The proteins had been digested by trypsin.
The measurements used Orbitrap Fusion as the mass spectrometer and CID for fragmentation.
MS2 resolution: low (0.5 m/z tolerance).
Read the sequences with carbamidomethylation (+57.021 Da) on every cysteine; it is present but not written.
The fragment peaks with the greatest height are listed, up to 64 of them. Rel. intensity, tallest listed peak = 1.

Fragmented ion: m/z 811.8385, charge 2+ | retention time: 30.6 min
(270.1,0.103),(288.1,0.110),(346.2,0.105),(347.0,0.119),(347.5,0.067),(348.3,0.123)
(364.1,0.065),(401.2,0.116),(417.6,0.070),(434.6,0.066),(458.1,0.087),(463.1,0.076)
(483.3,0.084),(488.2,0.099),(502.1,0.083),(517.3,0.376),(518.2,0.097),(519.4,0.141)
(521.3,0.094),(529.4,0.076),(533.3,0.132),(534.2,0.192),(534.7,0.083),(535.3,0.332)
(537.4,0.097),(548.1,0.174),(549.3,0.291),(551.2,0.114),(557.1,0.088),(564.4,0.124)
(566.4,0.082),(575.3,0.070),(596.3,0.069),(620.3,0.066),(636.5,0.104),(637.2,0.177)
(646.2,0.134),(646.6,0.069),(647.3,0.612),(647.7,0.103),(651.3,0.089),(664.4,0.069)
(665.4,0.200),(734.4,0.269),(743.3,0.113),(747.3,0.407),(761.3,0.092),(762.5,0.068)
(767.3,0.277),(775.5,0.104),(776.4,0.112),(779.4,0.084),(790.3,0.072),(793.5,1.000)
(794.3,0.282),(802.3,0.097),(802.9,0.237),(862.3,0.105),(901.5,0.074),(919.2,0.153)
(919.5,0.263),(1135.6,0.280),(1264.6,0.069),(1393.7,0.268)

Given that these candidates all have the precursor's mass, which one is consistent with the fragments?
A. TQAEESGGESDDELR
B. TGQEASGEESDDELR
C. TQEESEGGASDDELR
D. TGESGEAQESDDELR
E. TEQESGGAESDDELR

C, sequence TQEESEGGASDDELR. Matches among the b and y ions: 7 for A, 5 for B, 12 for C, 6 for D and 9 for E.

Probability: 0.99
Peak annotations:
  270.1 y2-18
  288.1 y2
  488.2 b4
  557.1 b5-18
  575.3 b5
  647.3 y5
  734.4 y6
  743.3 b7-18
  761.3 b7
  790.3 a8
  802.9 precursor-18^2
  862.3 y8
  901.5 y9-18
  919.5 y9
  1135.6 y11
  1264.6 y12
  1393.7 y13